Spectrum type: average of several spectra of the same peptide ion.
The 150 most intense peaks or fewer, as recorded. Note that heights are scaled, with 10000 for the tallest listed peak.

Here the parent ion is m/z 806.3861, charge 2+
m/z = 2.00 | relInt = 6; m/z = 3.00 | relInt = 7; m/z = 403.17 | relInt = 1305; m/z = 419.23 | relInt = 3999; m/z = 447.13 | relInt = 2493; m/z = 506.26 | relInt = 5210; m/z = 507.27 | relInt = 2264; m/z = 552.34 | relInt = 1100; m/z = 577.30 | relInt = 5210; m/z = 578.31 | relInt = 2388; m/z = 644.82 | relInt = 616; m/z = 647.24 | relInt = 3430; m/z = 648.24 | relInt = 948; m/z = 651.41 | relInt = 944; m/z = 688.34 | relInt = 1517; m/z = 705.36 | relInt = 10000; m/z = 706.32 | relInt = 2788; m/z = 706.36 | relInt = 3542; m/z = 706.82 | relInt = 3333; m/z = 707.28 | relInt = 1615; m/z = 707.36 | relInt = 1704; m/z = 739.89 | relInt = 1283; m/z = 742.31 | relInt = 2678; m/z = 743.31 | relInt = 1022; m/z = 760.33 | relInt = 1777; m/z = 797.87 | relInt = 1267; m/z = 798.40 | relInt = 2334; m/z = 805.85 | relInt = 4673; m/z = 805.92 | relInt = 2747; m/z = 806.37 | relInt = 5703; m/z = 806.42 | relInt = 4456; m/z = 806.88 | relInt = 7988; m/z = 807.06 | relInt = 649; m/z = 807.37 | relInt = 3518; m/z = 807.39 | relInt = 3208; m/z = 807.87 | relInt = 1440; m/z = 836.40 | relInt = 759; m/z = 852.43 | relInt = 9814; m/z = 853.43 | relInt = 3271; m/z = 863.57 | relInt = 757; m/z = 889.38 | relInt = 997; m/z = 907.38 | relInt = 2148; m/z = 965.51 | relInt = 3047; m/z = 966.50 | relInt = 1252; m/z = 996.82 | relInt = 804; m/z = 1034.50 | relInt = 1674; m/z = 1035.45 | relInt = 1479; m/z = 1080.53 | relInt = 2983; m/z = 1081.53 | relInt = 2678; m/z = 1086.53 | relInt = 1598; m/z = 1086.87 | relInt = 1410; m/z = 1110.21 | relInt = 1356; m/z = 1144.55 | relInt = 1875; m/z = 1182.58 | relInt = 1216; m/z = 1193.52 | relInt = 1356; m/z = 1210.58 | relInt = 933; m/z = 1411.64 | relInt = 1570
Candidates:
* SISDEDLFQASPFR	99%
Modified residues: none; Molecular formula: C71H106N18O25; Share of listed intensity explained: 75%
Peak identities: 403.17 b4; 419.23 y3; 447.13 internal-SDED; 506.26 y4; 507.27 y4 13C; 577.30 y5; 578.31 y5 13C; 647.24 b6; 648.24 b6 13C; 688.34 y6-NH3; 705.36 y6; 706.32 y12²⁺; 706.36 y6 13C; 706.82 y12²⁺ 13C; 707.36 y6 13C2; 742.31 b7-H2O; 743.31 b7-H2O 13C; 760.33 b7; 797.87 precursor-NH3²⁺; 806.37 precursor²⁺; 806.88 precursor²⁺ 13C; 807.37 precursor²⁺ 13C2; 807.39 precursor²⁺ 13C2; 807.87 precursor²⁺ 13C3; 852.43 y7; 853.43 y7 13C; 889.38 b8-H2O; 965.51 y8; 966.50 y8 13C; 1035.45 b9; 1080.53 y9; 1081.53 y9 13C; 1193.52 b11; 1411.64 y12

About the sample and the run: Sample species: Zea mays. MS/MS fragmentation: CID.